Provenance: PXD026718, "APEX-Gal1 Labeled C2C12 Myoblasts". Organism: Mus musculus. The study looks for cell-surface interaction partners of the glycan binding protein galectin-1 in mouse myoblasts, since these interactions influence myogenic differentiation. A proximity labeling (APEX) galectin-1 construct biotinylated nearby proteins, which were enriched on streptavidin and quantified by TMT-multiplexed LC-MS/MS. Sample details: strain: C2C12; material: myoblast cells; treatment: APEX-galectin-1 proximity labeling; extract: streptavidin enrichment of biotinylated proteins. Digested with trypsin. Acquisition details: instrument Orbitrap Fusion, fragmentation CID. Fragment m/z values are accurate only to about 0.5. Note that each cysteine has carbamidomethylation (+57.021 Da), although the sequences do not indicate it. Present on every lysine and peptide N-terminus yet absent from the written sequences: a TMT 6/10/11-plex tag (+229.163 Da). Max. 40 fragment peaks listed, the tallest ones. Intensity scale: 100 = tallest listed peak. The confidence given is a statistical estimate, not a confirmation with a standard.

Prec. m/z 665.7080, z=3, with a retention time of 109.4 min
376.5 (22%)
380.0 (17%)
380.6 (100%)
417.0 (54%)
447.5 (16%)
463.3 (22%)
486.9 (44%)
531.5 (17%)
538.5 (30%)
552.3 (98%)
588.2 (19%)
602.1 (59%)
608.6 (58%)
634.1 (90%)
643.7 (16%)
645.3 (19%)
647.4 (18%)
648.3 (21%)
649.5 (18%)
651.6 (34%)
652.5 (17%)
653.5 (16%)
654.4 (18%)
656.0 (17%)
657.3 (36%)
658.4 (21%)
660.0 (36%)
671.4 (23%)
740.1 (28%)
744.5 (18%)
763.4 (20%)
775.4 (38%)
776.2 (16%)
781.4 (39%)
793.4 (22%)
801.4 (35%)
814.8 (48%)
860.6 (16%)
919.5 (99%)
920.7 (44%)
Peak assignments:
- 793.4: y(7)
- 380.6: b(3)++
- 486.9: b(5)++
- 552.3: b(6)++
- 602.1: b(7)++
- 740.1: b(9)++
- 775.4: b(10)++
- 860.6: b(12)++
- 647.4: y(6)-NH3
- 660.0: precursor-H2O+++
Candidate peptides:
- GKDVNMVEFAVATR 98%
Calculated mass: 1994.1025 Da
Precursor mass error: -0.2 ppm
Share of listed intensity explained: 33%
Backbone bonds with an ion: 7 of 13
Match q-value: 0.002
Species: Mus musculus
Neutral mass: 1994.102 Da
Stretches of unproven order: G1-D3, V4-N5, E8-F9, V11-A12, T13-R14